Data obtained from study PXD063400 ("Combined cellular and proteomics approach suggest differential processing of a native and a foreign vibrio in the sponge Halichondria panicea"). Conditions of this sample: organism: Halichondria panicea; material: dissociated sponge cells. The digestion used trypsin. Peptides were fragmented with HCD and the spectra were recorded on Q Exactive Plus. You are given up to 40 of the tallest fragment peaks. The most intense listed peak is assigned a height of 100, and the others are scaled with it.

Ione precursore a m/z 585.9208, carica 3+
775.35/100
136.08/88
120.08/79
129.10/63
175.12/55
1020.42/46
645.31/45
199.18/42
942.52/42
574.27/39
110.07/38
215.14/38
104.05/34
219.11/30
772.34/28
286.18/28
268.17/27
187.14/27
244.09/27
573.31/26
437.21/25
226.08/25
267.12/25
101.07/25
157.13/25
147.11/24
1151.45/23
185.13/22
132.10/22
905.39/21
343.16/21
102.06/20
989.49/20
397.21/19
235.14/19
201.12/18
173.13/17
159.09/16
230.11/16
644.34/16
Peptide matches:
#1 QDVVYMDEMAHFDR: almost certain
PTMs: none
Formula: C75H110N20O25S2
Share of listed intensity explained: 49%
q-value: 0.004
Cleavage: one end was not made by the enzyme
Peaks accounted for:
136.08 → immonium Y
120.08 → immonium F
175.12 → y(1)
1020.42 → y(8)
645.31 → y(5)
574.27 → y(4)
110.07 → immonium H
104.05 → immonium M
219.11 → y(3)(2+)
244.09 → b(2)
437.21 → y(3)
226.08 → b(2)-H2O
101.07 → a(1)
1151.45 → y(9)
905.39 → y(7)
343.16 → b(3)
102.06 → immonium E